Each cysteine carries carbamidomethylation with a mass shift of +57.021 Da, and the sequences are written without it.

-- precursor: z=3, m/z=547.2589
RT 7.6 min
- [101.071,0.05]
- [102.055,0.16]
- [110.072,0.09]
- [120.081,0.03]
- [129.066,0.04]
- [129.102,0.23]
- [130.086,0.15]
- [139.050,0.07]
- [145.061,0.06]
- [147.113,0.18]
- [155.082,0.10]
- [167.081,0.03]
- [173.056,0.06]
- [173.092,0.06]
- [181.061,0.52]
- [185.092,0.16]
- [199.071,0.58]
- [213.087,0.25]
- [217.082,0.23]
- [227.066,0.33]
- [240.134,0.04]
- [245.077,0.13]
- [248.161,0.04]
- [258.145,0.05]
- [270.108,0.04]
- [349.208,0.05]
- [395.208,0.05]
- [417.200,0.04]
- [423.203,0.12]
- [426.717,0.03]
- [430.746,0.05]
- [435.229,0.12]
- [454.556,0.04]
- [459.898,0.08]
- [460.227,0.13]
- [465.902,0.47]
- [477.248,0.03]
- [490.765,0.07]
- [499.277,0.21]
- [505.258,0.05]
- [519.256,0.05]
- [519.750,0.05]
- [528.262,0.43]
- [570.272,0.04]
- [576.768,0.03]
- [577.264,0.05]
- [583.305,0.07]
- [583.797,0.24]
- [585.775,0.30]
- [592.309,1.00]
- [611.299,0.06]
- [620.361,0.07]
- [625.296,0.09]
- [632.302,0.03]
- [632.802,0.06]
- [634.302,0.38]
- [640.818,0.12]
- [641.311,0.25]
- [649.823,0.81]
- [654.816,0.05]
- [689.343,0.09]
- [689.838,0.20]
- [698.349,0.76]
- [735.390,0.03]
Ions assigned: 147.113 -> y1 +K; 477.248 -> y4 +AMQ; 430.746 -> y7++ +ARR; 499.277 -> y8++ +H; 592.309 -> y10++ +GE; 649.823 -> y11++ +D; 698.349 -> y12++ +P; 465.902 -> y12+++; 245.077 -> b2 +ED; 129.102 -> y1-H2O; 130.086 -> y1-NH3; 258.145 -> y2-NH3; 460.227 -> y4-NH3; 490.765 -> y8-NH3++; 583.305 -> y10-H2O++; 583.797 -> y10-NH3++; 640.818 -> y11-H2O++; 641.311 -> y11-NH3++; 689.343 -> y12-H2O++; 689.838 -> y12-NH3++; 227.066 -> b2-H2O; 102.055 -> a1; 217.082 -> a2; 145.061 -> internal DG-CO; 173.056 -> internal DG; 185.092 -> internal DP-CO; 213.087 -> internal DP; 270.108 -> internal PDG; 101.071 -> Q immonium; 110.072 -> H immonium
Matches:
1. EDPDGEHARRAMQK	99%
Mods: none; Chemical formula: C65H106N24O24S; Theoretical neutral mass: 1638.7533 Da; Protein: Heterogeneous nuclear ribonucleoprotein M (Hnrnpm, Q9D0E1); Neutral mass: 1638.755 Da; Stretches of unproven order: E1-D2, G5-E6, A8-R10, A11-Q13

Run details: Sample species: Mus musculus. Conditions of this sample: treatment: germ-free. The sample was digested using trypsin. Peptide fragmentation: HCD.